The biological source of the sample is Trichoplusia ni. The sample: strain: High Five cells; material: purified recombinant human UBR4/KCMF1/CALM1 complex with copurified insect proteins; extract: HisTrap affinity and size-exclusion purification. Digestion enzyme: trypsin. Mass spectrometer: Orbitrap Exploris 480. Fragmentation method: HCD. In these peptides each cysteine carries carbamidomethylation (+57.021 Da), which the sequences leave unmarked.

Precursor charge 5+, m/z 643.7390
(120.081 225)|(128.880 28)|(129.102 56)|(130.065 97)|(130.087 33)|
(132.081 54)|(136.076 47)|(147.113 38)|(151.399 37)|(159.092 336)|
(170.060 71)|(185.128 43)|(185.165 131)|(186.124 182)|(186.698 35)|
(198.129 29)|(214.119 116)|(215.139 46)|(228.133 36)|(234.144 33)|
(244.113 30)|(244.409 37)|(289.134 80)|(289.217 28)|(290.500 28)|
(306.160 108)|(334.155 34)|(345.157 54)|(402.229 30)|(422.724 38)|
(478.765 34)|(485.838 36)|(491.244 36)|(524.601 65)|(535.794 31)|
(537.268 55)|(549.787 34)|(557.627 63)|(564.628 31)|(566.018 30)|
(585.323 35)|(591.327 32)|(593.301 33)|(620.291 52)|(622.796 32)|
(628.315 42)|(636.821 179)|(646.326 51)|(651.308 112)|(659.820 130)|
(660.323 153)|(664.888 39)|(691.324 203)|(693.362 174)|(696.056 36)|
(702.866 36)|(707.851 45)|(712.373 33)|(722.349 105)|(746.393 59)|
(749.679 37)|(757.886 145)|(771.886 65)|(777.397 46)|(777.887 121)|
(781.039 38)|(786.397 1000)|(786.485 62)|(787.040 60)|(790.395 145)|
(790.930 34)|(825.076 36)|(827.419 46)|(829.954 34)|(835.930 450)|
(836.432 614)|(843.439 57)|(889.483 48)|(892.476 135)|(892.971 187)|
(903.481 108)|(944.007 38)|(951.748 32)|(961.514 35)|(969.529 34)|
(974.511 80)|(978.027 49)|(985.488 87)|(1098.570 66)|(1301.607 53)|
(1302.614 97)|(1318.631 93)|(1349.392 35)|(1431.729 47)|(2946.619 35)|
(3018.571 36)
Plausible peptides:
1. WFESNRIWAAGLIVGEISTRACHWRAK - 0.90
Modifications: only the fixed ones
Precursor error: +5.6 ppm
Explained intensity: 57%
Bond coverage: 10 of 26
Source protein: Beta-galactosidase (LOC113504558, A0A7E5WQU6)
Species: Trichoplusia ni
Residues whose order the peaks leave open: W1-F2, E3-G11, T19-A26
Peak labels:
m/z 786.397: y13^2
m/z 836.432: y14^2 M+1
m/z 835.930: y14^2
m/z 159.092: imm(W)
m/z 120.081: imm(F)
m/z 892.971: y15^2 M+1
m/z 636.821: y10^2
m/z 693.362: y11^2
m/z 660.323: b11^2 M+1
m/z 757.886: y12^2
m/z 892.476: y15^2
m/z 659.820: b11^2
m/z 777.887: y13-NH3^2
m/z 651.308: b11-NH3^2
m/z 306.160: a2
m/z 1318.631: b11
m/z 524.601: y13^3
m/z 557.627: y14^3
m/z 129.102: y1-H2O
m/z 1301.607: b11-NH3
m/z 1431.729: b12
m/z 827.419: y14-NH3^2
m/z 777.397: y13-H2O^2
m/z 707.851: b12-NH3^2
m/z 628.315: y10-NH3^2
m/z 147.113: y1
m/z 334.155: b2
m/z 593.301: y9^2
m/z 130.087: y1-NH3
m/z 622.796: b10-NH3^2